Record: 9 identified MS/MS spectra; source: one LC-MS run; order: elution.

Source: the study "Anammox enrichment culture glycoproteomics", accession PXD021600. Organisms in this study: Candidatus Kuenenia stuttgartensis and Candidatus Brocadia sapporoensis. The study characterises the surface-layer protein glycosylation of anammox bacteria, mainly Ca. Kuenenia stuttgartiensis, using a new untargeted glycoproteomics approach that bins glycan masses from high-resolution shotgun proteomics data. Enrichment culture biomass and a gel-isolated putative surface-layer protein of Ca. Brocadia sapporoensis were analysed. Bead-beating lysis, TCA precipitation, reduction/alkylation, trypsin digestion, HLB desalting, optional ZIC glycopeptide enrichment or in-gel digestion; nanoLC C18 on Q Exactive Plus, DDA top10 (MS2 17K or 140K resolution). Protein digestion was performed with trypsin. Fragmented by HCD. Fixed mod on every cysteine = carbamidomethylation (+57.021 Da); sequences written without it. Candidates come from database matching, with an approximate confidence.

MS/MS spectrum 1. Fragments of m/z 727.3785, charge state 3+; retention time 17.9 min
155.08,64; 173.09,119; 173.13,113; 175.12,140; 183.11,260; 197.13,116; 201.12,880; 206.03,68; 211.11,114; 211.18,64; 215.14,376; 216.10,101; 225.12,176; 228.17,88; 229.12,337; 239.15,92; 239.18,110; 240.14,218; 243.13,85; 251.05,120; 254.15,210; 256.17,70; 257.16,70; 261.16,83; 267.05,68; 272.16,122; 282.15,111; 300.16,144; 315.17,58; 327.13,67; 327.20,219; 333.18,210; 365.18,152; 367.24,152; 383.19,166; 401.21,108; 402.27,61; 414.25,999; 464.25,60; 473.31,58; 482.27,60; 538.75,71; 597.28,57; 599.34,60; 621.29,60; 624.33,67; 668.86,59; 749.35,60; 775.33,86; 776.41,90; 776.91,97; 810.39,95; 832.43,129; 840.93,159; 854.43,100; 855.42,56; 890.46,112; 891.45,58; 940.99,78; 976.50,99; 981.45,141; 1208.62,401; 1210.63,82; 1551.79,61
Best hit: EVATVESQKPEKTEYKGEK
Confidence: very strong, 99%
PTMs: none; Error: +5.9 ppm; Taxon: Kuenenia stuttgartiensis
Peak annotations: 333.18 [y3+], 624.33 [y5+], 854.43 [y7+], 1208.62 [y10+], 668.86 [y11++], 1551.79 [y13+], 776.41 [y13++], 840.93 [y14++], 890.46 [y15++], 940.99 [y16++], 976.50 [y17++], 229.12 [b2+], 300.16 [b3+], 401.21 [b4+], 315.17 [y3-H2O+], 832.43 [y14-NH3++], 211.11 [b2-H2O+], 282.15 [b3-H2O+], 383.19 [b4-H2O+], 482.27 [b5-H2O+], 201.12 [a2+], 272.16 [a3+], 776.91 [y13++ 13C]

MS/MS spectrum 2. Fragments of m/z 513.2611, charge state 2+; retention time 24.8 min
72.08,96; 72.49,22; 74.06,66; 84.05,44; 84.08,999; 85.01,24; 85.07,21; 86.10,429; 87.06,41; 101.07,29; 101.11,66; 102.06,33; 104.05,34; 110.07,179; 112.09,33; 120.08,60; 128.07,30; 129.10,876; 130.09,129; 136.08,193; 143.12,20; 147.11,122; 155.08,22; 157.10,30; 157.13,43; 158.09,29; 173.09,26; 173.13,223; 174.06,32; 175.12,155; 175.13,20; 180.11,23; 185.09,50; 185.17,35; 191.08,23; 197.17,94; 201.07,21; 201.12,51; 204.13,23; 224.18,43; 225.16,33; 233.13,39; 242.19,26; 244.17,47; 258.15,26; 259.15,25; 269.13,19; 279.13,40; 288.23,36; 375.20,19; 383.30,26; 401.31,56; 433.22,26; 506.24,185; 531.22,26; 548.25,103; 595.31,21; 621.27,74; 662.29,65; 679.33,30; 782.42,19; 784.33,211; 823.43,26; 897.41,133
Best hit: KLYDMAER
Confidence: very strong, 99%
PTMs: none; Error: +6.3 ppm
Peak annotations: 175.12 [y1+], 375.20 [y3+], 506.24 [y4+], 621.27 [y5+], 784.33 [y6+], 897.41 [y7+], 242.19 [b2+], 158.09 [y1-NH3+], 224.18 [b2-H2O+], 225.16 [b2-NH3+], 101.11 [a1+], 84.05 [imm. E-H2O], 84.08 [imm. K-NH3], 86.10 [imm. L/I], 102.06 [imm. E], 104.05 [imm. M], 112.09 [imm. R-NH3], 136.08 [imm. Y]

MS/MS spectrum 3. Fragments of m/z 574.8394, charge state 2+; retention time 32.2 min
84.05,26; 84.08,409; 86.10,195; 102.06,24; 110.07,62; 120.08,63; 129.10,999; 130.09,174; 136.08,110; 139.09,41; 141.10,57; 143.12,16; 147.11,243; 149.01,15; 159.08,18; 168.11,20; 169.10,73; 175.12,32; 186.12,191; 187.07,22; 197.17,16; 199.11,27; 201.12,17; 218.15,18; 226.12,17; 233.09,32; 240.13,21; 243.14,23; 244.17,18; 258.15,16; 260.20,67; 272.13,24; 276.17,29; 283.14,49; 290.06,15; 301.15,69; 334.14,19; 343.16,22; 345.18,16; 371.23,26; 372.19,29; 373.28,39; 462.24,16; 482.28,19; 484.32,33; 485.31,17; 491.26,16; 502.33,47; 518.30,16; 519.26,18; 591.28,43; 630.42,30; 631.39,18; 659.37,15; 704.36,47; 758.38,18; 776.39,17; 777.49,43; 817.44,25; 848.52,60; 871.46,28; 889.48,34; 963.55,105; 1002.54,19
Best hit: GKDAFKELLK
Confidence: very strong, 99%
PTMs: none; Error: +3.6 ppm
Peak annotations: 147.11 [y1+], 260.20 [y2+], 373.28 [y3+], 502.33 [y4+], 630.42 [y5+], 777.49 [y6+], 848.52 [y7+], 963.55 [y8+], 482.28 [y8++], 186.12 [b2+], 301.15 [b3+], 372.19 [b4+], 519.26 [b5+], 776.39 [b7+], 889.48 [b8+], 129.10 [y1-H2O+], 130.09 [y1-NH3+], 484.32 [y4-H2O+], 168.11 [b2-H2O+], 169.10 [b2-NH3+], 283.14 [b3-H2O+], 758.38 [b7-H2O+], 871.46 [b8-H2O+], 491.26 [a5+], 159.08 [int. DA-CO], 187.07 [int. DA], 240.13 [int. KE-H2O], 243.14 [int. EL], 258.15 [int. KE], 276.17 [int. FK], 334.14 [int. DAF], 371.23 [int. KEL], 462.24 [int. KDAF], 518.30 [int. FKEL], 84.05 [imm. E-H2O], 84.08 [imm. K-NH3], 86.10 [imm. L/I], 102.06 [imm. E], 120.08 [imm. F]

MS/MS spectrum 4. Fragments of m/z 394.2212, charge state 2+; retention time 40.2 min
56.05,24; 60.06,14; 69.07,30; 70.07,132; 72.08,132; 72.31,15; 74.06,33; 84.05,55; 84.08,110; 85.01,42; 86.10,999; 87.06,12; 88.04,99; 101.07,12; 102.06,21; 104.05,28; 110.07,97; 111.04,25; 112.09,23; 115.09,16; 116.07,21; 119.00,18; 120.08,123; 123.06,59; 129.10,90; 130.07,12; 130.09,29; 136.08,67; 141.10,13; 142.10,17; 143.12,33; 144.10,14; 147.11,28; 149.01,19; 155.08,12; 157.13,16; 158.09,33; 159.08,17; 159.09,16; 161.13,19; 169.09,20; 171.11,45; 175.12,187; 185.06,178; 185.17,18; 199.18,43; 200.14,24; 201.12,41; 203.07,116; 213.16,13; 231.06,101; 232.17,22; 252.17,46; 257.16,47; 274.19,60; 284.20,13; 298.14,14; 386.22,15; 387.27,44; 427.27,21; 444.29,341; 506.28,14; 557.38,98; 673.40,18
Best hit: DDLGLVR
Confidence: very strong, 98%
PTMs: none; Error: +5.4 ppm
Peak annotations: 175.12 [y1+], 274.19 [y2+], 387.27 [y3+], 444.29 [y4+], 557.38 [y5+], 231.06 [b2+], 158.09 [y1-NH3+], 257.16 [y2-NH3+], 427.27 [y4-NH3+], 88.04 [a1+], 203.07 [a2+], 143.12 [int. LG-CO], 171.11 [int. LG], 185.17 [int. LV-CO], 213.16 [int. LV], 284.20 [int. LGL], 72.08 [imm. V], 86.10 [imm. L/I], 112.09 [imm. R-NH3]

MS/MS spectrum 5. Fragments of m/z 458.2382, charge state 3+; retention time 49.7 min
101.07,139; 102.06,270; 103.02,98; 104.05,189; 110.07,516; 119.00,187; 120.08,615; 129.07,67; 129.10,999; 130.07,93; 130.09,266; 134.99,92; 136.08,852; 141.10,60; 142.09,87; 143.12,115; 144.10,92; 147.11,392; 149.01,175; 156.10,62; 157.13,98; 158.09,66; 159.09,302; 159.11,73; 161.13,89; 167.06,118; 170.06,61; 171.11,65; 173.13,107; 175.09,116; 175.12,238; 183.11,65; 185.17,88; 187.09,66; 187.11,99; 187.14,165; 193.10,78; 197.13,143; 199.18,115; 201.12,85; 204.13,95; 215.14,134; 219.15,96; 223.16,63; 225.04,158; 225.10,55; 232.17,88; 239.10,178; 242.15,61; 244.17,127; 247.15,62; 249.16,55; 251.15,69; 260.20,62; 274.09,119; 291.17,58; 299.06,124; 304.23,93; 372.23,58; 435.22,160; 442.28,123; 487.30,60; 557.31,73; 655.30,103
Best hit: MKITMLGYSGSGK
Confidence: strong, 90%
PTMs: none; Error: +2.7 ppm
Peak annotations: 147.11 [y1+], 204.13 [y2+], 291.17 [y3+], 435.22 [y5+], 655.30 [y7+], 129.10 [y1-H2O+], 130.09 [y1-NH3+], 187.11 [y2-NH3+], 104.05 [imm. M], 136.08 [imm. Y]

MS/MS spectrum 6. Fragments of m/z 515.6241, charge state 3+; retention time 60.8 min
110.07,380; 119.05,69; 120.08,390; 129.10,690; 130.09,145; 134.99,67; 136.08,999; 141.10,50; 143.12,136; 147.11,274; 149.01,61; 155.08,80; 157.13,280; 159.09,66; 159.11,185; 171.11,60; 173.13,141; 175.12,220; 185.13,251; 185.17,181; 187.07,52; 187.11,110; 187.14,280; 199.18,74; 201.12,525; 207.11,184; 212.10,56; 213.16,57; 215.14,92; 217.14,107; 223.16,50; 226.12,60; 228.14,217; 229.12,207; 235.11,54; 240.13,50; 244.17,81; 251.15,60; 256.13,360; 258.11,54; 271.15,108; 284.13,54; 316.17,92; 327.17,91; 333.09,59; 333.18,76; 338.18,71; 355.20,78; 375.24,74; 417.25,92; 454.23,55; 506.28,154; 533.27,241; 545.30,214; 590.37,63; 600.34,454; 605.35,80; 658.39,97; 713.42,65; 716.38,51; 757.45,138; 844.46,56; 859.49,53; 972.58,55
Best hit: IVKDIQDQVMSIR
Confidence: strong, 90%
PTMs: none; Error: +7.3 ppm; Taxon: Kuenenia stuttgartiensis
Peak annotations: 175.12 [y1+], 375.24 [y3+], 506.28 [y4+], 605.35 [y5+], 545.30 [y9++], 716.38 [y12++], 213.16 [b2+], 185.17 [a2+]

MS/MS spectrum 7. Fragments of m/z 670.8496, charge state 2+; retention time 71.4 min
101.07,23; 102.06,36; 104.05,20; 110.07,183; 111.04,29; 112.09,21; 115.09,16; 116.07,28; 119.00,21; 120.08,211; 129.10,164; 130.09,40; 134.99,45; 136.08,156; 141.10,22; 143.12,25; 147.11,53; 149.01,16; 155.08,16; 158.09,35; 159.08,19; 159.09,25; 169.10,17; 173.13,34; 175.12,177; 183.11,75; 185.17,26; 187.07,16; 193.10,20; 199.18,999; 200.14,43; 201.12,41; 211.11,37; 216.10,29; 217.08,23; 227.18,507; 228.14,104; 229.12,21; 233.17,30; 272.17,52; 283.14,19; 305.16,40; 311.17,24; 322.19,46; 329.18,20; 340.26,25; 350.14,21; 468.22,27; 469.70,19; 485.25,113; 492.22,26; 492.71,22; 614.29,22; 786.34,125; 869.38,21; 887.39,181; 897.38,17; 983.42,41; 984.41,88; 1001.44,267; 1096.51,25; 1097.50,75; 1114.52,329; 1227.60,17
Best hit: LILNTDGEYFR
Confidence: very strong, 99%
PTMs: none; Error: +5.5 ppm
Peak annotations: 175.12 [y1+], 322.19 [y2+], 485.25 [y3+], 614.29 [y4+], 786.34 [y6+], 887.39 [y7+], 1001.44 [y8+], 1114.52 [y9+], 1227.60 [y10+], 227.18 [b2+], 340.26 [b3+], 158.09 [y1-NH3+], 305.16 [y2-NH3+], 468.22 [y3-NH3+], 869.38 [y7-H2O+], 983.42 [y8-H2O+], 984.41 [y8-NH3+], 492.22 [y8-H2O++], 492.71 [y8-NH3++], 1096.51 [y9-H2O+], 1097.50 [y9-NH3+], 199.18 [a2+], 159.08 [int. GE-CO], 187.07 [int. GE], 200.14 [int. LN-CO], 216.10 [int. NT], 217.08 [int. TD], 228.14 [int. LN], 311.17 [int. LNT-H2O], 329.18 [int. LNT], 350.14 [int. GEY], 102.06 [imm. E], 112.09 [imm. R-NH3], 120.08 [imm. F], 136.08 [imm. Y]

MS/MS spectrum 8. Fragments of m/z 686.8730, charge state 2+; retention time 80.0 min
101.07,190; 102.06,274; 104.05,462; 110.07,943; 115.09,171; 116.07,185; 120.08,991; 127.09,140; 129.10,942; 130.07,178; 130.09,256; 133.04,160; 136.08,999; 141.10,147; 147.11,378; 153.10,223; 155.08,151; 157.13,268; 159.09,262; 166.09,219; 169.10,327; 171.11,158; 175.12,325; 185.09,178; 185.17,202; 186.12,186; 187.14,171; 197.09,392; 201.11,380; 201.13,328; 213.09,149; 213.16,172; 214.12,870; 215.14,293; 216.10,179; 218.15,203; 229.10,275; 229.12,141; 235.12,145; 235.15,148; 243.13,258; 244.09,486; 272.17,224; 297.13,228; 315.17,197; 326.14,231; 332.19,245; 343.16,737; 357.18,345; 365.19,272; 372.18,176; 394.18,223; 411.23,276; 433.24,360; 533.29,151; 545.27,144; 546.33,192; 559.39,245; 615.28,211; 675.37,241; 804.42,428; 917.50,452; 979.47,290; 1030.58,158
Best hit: VNELLEELTNAK
Confidence: very strong, 99%
PTMs: none; Error: +5.0 ppm
Peak annotations: 147.11 [y1+], 218.15 [y2+], 332.19 [y3+], 433.24 [y4+], 546.33 [y5+], 675.37 [y6+], 804.42 [y7+], 917.50 [y8+], 1030.58 [y9+], 214.12 [b2+], 343.16 [b3+], 129.10 [y1-H2O+], 130.09 [y1-NH3+], 201.13 [y2-NH3+], 197.09 [b2-NH3+], 326.14 [b3-NH3+], 186.12 [a2+], 315.17 [a3+], 357.18 [int. NEL], 372.18 [int. LEE], 102.06 [imm. E]
Probably mixed in: INHPALSMDPMF [z=2] - 166.09 [y1+], 297.13 [y2+], 365.19 [b3+], 394.18 [y3+], 533.29 [b5+], 979.47 [b9+]

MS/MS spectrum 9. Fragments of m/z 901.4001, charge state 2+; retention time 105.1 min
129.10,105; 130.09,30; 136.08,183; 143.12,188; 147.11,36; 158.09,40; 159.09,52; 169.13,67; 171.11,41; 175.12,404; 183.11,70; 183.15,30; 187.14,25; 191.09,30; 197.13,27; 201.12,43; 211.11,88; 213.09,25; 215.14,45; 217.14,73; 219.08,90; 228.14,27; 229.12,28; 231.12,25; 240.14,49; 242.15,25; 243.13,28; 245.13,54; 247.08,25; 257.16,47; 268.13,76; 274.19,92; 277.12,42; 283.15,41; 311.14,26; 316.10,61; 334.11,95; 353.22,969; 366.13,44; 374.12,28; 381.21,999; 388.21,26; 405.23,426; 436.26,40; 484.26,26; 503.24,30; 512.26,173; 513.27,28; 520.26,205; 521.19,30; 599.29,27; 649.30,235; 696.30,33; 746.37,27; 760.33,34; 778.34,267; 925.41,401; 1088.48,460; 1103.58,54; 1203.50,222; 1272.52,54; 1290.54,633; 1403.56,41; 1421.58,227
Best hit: (-17.03)-QVGLMSDYFEEDMVR
Confidence: very strong, 99%
PTMs: cyclisation to pyroglutamate on the N-terminus; Error: +8.7 ppm; Taxon: Kuenenia stuttgartiensis
Peak annotations: 175.12 [y1+], 274.19 [y2+], 405.23 [y3+], 520.26 [y4+], 649.30 [y5+], 778.34 [y6+], 925.41 [y7+], 1088.48 [y8+], 1203.50 [y9+], 1290.54 [y10+], 1421.58 [y11+], 211.11 [b2+], 268.13 [b3+], 381.21 [b4+], 512.26 [b5+], 599.29 [b6+], 158.09 [y1-NH3+], 257.16 [y2-NH3+], 388.21 [y3-NH3+], 503.24 [y4-NH3+], 760.33 [y6-H2O+], 1272.52 [y10-H2O+], 1403.56 [y11-H2O+], 696.30 [b7-H2O+], 183.11 [a2+], 240.14 [a3+], 353.22 [a4+], 484.26 [a5+], 143.12 [int. GL-CO], 171.11 [int. GL], 191.09 [int. MS-CO], 217.14 [int. LM-CO], 219.08 [int. MS], 231.12 [int. MV], 245.13 [int. LM], 247.08 [int. DM], 277.12 [int. FE], 283.15 [int. YF-CO], 311.14 [int. YF], 316.10 [int. MSD-H2O], 334.11 [int. MSD], 366.13 [int. SDY], 374.12 [int. EED], 521.19 [int. FEED], 136.08 [imm. Y]